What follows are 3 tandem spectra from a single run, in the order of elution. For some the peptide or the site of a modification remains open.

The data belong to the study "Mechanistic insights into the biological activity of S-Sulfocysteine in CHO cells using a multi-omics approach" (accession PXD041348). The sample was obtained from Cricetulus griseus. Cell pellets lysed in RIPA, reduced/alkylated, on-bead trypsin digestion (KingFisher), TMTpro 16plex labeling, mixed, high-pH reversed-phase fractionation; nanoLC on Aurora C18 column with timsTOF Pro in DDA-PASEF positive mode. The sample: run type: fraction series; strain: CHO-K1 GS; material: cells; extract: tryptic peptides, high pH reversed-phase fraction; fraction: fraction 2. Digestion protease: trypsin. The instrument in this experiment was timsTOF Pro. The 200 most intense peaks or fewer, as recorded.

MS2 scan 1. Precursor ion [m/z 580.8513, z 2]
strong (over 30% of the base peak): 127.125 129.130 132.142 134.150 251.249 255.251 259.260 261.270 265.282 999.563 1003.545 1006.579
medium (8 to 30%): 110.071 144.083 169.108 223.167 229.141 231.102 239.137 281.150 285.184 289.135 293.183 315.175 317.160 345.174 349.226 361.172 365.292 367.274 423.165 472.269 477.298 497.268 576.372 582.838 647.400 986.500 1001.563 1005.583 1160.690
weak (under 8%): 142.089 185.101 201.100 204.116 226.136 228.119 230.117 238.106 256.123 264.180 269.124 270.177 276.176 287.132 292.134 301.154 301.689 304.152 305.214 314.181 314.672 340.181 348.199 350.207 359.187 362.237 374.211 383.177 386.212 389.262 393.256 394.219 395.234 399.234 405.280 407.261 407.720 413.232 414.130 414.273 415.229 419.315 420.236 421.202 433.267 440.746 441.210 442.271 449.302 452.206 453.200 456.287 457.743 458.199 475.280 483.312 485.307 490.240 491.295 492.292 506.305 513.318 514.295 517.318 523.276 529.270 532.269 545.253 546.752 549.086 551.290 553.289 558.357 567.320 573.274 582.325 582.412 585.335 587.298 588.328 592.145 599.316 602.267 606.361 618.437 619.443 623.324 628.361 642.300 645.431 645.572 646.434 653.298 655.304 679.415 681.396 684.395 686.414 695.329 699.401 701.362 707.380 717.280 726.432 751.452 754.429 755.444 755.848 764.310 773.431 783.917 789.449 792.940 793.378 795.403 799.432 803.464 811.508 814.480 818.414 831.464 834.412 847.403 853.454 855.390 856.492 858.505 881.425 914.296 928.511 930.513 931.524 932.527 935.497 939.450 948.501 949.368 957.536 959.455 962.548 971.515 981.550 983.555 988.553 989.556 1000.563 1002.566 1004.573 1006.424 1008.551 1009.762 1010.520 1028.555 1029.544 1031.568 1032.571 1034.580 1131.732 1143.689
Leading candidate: (+304.21)-TAVAPIER, probability 90%
Intensity explained: 24%
Assigned peaks: y4 at 514.295, y5 at 585.335, y6 at 684.395, y7 at 755.444, b2 at 477.298, b3 at 576.372, b4 at 647.400, y2-NH3 at 287.132, y3-H2O at 399.234, y4-NH3 at 497.268, y5-H2O at 567.320, b3-H2O at 558.357, b5-H2O at 726.432, a2 at 449.302, p at 1160.690, whole tag at 305.214, reporter at 127.125, reporter at 129.130, reporter at 132.142, reporter at 134.150

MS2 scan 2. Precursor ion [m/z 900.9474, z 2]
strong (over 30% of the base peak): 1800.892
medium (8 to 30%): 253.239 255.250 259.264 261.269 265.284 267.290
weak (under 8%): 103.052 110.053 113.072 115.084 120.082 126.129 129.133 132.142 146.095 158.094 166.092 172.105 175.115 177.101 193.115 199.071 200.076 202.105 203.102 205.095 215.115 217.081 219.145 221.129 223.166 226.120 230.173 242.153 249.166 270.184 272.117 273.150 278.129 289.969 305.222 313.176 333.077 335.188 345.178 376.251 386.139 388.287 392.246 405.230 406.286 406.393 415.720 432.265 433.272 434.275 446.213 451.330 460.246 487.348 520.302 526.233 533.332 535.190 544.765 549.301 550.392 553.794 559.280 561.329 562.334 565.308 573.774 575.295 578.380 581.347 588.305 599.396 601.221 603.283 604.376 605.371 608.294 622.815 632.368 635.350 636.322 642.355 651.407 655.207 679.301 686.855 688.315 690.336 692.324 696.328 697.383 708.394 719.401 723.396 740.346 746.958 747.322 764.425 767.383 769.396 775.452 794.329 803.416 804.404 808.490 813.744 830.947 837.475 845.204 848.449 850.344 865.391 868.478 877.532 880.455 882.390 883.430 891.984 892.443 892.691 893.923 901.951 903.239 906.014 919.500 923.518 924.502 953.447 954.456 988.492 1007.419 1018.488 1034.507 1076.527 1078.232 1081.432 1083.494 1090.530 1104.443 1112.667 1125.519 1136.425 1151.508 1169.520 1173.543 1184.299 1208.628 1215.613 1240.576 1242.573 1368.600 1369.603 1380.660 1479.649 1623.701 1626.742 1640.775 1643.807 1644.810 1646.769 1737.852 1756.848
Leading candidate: (+304.21)-QQASEADAMAATFR, probability 60%
Assigned peaks: y5 at 565.308, y7 at 767.383, y9 at 953.447, y11 at 1169.520, y12 at 1240.576, y13 at 1368.600, b1 at 433.272, b2 at 561.329, b3 at 632.368, b4 at 719.401, b5 at 848.449, b7 at 1034.507, y1-NH3 at 158.094, y3-H2O at 405.230, y8-NH3 at 865.391, y11-H2O at 1151.508, a2 at 533.332, a3 at 604.376, p-NH3++ at 892.443, p at 1800.892, imm. F at 120.082, reporter at 126.129, reporter at 129.133, reporter at 132.142, b1 13C at 434.275, b2 13C at 562.334, y13 13C at 1369.603

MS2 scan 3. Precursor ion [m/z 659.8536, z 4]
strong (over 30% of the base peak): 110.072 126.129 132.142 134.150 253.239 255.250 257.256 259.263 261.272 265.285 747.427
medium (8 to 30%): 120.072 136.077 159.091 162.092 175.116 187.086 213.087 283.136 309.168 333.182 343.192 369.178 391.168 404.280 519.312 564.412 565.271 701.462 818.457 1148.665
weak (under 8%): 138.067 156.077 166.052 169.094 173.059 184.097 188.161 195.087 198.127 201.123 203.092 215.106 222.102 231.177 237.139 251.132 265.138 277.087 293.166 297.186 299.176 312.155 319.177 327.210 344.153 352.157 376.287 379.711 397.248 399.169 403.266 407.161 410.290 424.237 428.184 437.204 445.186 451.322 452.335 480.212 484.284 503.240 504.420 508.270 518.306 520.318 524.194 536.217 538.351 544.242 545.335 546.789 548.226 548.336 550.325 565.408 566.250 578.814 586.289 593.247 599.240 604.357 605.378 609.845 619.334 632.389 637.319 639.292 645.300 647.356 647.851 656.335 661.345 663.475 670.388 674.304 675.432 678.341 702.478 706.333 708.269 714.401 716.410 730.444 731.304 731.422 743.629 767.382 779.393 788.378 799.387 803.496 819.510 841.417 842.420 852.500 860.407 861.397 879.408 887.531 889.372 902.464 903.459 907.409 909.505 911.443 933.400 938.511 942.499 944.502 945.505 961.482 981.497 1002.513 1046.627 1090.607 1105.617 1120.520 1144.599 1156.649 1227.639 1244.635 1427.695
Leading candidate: (+304.21)-VDIDAPDVDVHGPDWHLK(+304.21), probability 99%
Intensity explained: 27%
Taxon: Cricetulus griseus
Assigned peaks: y1 at 451.322, y2 at 564.412, y3 at 701.462, y4 at 887.531, y6++ at 550.325, y7 at 1156.649, y7++ at 578.814, y8++ at 647.356, b1 at 404.280, b2 at 519.312, b3 at 632.389, b4 at 747.427, b5 at 818.457, b9 at 1244.635, a1 at 376.287, imm. H at 110.072, imm. W at 159.091, reporter at 126.129, reporter at 132.142, reporter at 134.150, b2 13C at 520.318